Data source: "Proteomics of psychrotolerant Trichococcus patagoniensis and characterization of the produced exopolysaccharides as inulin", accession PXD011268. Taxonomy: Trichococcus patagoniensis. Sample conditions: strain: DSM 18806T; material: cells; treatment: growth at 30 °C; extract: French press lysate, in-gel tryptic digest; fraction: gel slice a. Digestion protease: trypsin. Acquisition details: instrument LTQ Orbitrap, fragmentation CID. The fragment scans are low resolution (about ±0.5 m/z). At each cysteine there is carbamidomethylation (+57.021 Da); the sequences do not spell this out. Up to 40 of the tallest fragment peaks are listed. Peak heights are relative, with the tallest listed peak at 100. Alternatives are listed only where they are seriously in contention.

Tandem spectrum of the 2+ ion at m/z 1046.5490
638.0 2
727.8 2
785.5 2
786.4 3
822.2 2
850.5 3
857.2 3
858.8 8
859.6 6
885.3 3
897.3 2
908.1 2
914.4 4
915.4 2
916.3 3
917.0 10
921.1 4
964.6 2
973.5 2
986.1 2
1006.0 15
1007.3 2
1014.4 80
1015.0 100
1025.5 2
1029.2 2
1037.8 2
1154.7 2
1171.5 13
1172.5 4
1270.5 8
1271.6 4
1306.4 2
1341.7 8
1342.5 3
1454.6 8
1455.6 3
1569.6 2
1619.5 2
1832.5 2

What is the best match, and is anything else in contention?
LM[+15.9949]DFDLAVEKQNQANVLK (0.99)

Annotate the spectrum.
[(786.4, "y7"), (914.4, "y8"), (1171.5, "y10"), (1270.5, "y11"), (1341.7, "y12"), (1454.6, "y13"), (727.8, "y13++"), (858.8, "y15++"), (916.3, "y16++"), (638.0, "b5"), (822.2, "b7"), (921.1, "b8"), (1306.4, "b11"), (897.3, "y8-NH3"), (1025.5, "y9-NH3"), (915.4, "y8 isotope"), (1172.5, "y10 isotope"), (1271.6, "y11 isotope"), (1342.5, "y12 isotope"), (1455.6, "y13 isotope")]

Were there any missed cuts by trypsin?
Total missed: 1 (after K10).

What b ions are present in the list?
b5, b7, b8 and b11.